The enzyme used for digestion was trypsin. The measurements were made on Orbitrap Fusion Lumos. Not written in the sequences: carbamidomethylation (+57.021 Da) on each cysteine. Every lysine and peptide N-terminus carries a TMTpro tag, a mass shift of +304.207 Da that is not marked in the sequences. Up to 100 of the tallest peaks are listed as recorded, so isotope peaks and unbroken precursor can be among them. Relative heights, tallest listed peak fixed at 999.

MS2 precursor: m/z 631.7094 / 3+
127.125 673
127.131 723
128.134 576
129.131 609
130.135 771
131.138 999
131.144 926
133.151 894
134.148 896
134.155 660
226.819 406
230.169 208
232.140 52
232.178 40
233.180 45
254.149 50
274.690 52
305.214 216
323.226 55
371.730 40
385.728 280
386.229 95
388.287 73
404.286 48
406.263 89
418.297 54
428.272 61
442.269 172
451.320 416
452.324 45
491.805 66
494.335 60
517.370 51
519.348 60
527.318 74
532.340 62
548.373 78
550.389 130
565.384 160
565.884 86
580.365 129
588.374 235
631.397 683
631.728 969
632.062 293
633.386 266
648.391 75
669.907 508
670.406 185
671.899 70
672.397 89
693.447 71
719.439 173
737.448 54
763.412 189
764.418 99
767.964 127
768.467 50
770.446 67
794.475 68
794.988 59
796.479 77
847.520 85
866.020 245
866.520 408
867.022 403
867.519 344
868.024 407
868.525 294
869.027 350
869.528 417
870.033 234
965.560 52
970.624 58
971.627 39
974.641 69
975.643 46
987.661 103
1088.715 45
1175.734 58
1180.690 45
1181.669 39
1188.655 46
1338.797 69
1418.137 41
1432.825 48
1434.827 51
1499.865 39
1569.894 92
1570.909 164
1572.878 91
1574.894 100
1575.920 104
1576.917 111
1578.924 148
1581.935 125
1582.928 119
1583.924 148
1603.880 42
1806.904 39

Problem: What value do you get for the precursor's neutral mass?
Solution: It is 1892.106 Da, since (m/z − 1.00728) × 3 gives that value.

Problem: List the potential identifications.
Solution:
1. ITNHLVAM[Oxidation]IEK	very strong, 99%

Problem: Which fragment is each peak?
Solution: reporter ion (127.13); reporter ion (127.13); reporter ion (128.13); reporter ion (129.13); reporter ion (130.14); reporter ion (131.14); reporter ion (131.14); reporter ion (133.15); reporter ion (134.15); reporter ion (134.16); cleaved tag (305.21); b(4)++ (385.73); b(4)++ isotope (386.23); b(1)+ (418.30); b(5)++ (442.27); y(1)+ (451.32); y(1)+ isotope (452.32); b(6)++ (491.81); b(2)+ (519.35); b(7)++ (527.32); y(2)+ (580.37); b(3)+ (633.39); y(3)+ (693.45); b(4)+ (770.45); y(5)-CH4SO+ (847.52); b(6)-NH3+ (965.56)

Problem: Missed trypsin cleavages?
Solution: There are none.